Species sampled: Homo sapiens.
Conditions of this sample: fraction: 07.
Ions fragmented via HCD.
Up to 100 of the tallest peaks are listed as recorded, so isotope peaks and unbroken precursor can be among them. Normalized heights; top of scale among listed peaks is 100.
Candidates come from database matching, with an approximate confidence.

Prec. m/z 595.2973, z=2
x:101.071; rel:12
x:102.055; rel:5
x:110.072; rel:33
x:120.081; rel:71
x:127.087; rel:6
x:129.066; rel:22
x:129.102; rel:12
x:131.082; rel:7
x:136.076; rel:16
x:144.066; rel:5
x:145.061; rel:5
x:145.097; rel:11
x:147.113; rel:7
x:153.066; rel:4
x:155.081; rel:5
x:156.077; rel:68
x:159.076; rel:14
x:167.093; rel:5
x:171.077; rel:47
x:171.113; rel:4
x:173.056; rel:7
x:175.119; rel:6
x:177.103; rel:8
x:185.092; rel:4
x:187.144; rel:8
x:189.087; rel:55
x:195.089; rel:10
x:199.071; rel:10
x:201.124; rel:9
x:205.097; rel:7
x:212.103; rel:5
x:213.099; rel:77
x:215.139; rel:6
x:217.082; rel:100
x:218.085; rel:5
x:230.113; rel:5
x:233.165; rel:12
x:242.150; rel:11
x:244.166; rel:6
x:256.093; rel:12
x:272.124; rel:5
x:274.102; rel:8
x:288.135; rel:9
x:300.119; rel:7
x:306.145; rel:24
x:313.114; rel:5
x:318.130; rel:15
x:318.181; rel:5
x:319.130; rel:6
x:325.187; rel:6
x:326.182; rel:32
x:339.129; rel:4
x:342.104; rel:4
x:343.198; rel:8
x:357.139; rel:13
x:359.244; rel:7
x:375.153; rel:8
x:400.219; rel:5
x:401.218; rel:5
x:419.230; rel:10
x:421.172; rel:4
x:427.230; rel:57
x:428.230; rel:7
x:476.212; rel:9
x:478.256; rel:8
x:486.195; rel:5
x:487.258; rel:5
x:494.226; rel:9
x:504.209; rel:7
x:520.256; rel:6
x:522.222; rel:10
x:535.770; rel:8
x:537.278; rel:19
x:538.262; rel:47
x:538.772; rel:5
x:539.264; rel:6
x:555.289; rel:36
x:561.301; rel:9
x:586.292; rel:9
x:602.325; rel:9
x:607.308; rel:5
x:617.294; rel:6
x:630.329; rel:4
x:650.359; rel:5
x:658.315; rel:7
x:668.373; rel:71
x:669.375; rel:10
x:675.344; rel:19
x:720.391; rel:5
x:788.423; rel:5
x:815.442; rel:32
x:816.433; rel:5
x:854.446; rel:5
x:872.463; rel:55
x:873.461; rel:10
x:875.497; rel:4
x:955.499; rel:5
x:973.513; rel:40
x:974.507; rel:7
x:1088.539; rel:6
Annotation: 156.077: y1 +H; 213.099: y2 +G; 326.182: y3 +L; 427.230: y4 +T; 555.289: y5 +Q; 668.373: y6 +L; 815.442: y7 +F; 872.463: y8 +G; 973.513: y9 +T; 487.258: y9²⁺; 1088.539: y10 +D; 217.082: b2 +TD; 318.130: b3 +T; 375.153: b4 +G; 522.222: b5 +F; 195.089: y2-H2O; 537.278: y5-H2O; 538.262: y5-NH3; 650.359: y6-H2O; 854.446: y8-H2O; 955.499: y9-H2O; 478.256: y9-H2O²⁺; 535.770: y10-H2O²⁺; 199.071: b2-H2O; 300.119: b3-H2O; 357.139: b4-H2O; 504.209: b5-H2O; 617.294: b6-H2O; 189.087: a2; 494.226: a5; 586.292: p-H2O²⁺; 131.082: internal TG-CO; 159.076: internal TG; 171.113: internal LG; 177.103: internal GF-CO; 187.144: internal TL-CO; 205.097: internal GF; 212.103: internal QT-H2O; 215.139: internal TL; 230.113: internal QT; 242.150: internal LQ; 256.093: internal DTG-H2O; 274.102: internal DTG; 288.135: internal TGF-H2O; 306.145: internal TGF; 318.181: internal GFL; 325.187: internal LQT-H2O; 343.198: internal LQT; 400.219: internal QTLG; 419.230: internal TGFL; 421.172: internal DTGF; 101.071: imm. Q; 110.072: imm. H; 120.081: imm. F; 218.085: b2 13C; 428.230: y4 13C; 539.264: y5-NH3 13C; 669.375: y6 13C; 873.461: y8 13C; 974.507: y9 13C
Best hit: TDTGFLQTLGH [99%]
Modifications: none
Elemental formula: C52H80N14O18
Mass error: +2.1 ppm
Explained intensity: 78%
Bond coverage: 10 of 10
Measured neutral mass: 1188.580 Da